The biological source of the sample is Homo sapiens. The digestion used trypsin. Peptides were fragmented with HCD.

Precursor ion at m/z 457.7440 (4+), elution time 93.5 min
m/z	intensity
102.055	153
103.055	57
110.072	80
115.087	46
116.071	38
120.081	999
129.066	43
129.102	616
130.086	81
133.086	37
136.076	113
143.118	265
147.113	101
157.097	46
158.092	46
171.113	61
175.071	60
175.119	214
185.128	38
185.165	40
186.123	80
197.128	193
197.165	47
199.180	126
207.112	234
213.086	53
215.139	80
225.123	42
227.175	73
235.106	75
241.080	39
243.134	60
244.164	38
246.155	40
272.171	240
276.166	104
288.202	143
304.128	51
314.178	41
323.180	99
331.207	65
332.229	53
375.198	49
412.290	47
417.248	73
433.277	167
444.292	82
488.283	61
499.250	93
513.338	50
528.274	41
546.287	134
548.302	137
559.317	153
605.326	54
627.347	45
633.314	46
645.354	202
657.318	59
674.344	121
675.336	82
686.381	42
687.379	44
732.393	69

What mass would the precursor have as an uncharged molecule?
First m/z − 1.00728, then × 4: 1826.947 Da.

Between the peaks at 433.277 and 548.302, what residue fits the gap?
Between the peaks lies a gap of 115.025, matching asparagine (N) with deamidation, for which the residue mass is 115.027.

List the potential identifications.
  GLKLTFDSSFSPN[+0.9840]TGKK, confident, 99%

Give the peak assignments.
147.113 y(1); 332.229 y(3); 433.277 y(4); 548.302 y(5); 645.354 y(6); 323.180 y(6)(2+); 732.393 y(7); 171.113 b(2); 412.290 b(4); 513.338 b(5); 129.102 y(1)-H2O; 130.086 y(1)-NH3; 627.347 y(6)-H2O; 314.178 y(6)-H2O(2+); 143.118 a(2); 499.250 PN[+0.9840]TGK internal; 120.081 imm. F

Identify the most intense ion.
m/z 120.081 is imm. F: the immonium ion of phenylalanine.

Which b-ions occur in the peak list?
b2, b4 and b5.

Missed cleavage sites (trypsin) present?
Yes: after K3 and K16 (2 in all).